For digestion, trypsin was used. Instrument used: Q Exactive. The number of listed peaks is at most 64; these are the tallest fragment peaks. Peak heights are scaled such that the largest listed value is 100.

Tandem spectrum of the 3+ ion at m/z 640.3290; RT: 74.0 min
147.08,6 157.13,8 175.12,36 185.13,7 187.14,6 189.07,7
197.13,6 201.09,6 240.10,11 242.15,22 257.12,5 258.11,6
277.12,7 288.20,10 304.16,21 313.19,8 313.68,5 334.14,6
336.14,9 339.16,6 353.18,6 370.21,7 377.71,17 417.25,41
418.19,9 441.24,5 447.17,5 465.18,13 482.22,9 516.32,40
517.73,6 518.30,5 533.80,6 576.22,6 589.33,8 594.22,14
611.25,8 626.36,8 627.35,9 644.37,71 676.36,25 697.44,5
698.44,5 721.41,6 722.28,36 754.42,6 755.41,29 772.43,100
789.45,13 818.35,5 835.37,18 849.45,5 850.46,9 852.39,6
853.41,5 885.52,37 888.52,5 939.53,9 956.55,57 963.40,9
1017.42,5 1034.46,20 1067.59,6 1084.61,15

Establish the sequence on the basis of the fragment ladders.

Precursor neutral mass is 1917.965 Da (m/z 640.3290, charge state 3+).

y series, read from the C-terminus, beginning at water plus a proton (19.018):
y1 175.12: +156.10 = R
y2 304.16: +129.04 = E
y3 417.25: +113.09 = L/I
y4 516.32: +99.07 = V
y5 644.37: +128.05 = Q
y6 772.43: +128.06 = Q
y7 885.52: +113.09 = L/I
y8 956.55: +71.03 = A
y9 1084.61: +128.06 = Q
Interval from the last y ion to the full peptide (MH+): 834.36 = a gap that this step does not resolve

In the b series, reading runs from the N-terminus and begins at a proton (1.007):
b2 189.07: +188.06 = a gap consistent with G + M, or S + T
b3 336.14: +147.07 = F
b4 465.18: +129.04 = E
b5 594.22: +129.04 = E
b6 722.28: +128.06 = Q
b7 835.37: +113.09 = L/I
b9 1034.46: +199.09 = a gap consistent with A + Q

Result: [gap 188.06]FEEQLQALQQVLER, incomplete where a mass is shown. L = Leu or Ile.

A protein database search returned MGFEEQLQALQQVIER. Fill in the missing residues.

MG weighs 188.062, for the gap of 188.06.
Calculated mass 1917.962 Da; observed 1917.965 Da.

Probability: 99%
Fragment assignments:
y1 175.12
y2 304.16
y3 417.25
y4 516.32
y5 644.37
y6 772.43
y7 885.52
y8 956.55
y9 1084.61
b2 189.07
b3 336.14
b4 465.18
b5 594.22
b6 722.28
b7 835.37
b9 1034.46
y5-H2O 626.36
y5-NH3 627.35
y5-H2O(2+) 313.68
y6-H2O 754.42
y6-NH3 755.41
y6-H2O(2+) 377.71
y8-NH3 939.53
y9-NH3 1067.59
y9-H2O(2+) 533.80
b4-H2O 447.17
b5-H2O 576.22
b7-NH3 818.35
internal AL-CO 157.13
internal AL 185.13
internal EQ-H2O 240.10
internal QL 242.15
internal QQ 257.12
internal EQ 258.11
internal FE 277.12
internal LQA 313.19
internal GFE 334.14
internal QLQ 370.21
internal QLQA 441.24